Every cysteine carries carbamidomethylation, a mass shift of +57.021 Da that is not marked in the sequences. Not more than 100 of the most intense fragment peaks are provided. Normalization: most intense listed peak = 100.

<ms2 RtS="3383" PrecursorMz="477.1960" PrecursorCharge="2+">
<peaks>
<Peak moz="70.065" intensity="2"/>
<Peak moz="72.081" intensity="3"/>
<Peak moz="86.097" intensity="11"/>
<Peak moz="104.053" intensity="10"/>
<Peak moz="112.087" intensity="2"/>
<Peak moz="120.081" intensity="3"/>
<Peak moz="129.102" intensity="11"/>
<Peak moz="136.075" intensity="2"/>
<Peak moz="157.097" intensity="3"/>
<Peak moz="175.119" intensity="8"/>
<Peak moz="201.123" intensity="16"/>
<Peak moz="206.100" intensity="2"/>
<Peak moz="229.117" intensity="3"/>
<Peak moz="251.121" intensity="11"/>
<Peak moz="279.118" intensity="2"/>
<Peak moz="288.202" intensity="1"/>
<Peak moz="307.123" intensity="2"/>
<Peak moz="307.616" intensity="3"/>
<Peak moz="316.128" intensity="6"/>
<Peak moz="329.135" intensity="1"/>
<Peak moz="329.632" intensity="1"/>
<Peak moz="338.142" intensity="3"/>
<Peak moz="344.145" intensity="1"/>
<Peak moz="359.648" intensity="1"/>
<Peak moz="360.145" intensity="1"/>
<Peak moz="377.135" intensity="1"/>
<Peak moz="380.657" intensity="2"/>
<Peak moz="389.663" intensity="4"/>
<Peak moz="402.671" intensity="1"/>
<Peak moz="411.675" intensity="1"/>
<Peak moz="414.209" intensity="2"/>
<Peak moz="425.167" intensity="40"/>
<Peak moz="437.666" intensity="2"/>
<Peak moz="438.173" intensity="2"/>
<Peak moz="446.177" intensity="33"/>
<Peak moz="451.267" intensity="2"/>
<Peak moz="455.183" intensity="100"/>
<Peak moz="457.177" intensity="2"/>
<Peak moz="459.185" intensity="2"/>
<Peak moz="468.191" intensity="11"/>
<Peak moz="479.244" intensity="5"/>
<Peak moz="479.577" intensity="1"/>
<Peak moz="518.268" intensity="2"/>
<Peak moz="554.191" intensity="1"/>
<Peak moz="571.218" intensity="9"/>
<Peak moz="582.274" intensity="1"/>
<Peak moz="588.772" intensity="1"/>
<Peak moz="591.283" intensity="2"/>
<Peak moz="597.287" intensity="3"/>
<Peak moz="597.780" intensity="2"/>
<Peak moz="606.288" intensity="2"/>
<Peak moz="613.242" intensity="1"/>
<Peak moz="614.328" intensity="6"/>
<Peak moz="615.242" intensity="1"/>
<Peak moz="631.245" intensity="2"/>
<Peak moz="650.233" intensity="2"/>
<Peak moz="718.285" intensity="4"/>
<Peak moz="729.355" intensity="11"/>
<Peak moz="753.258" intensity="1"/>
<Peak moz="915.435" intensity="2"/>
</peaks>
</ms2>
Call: unidentified

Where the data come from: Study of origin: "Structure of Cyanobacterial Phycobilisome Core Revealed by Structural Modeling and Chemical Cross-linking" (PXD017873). The origin of the sample is Synechocystis sp. PCC 6803 substr. GT-S. Experimental condition: treatment: BS3 chemical cross-linking. Proteins were proteolysed with trypsin. Analysis was carried out on Q Exactive HF.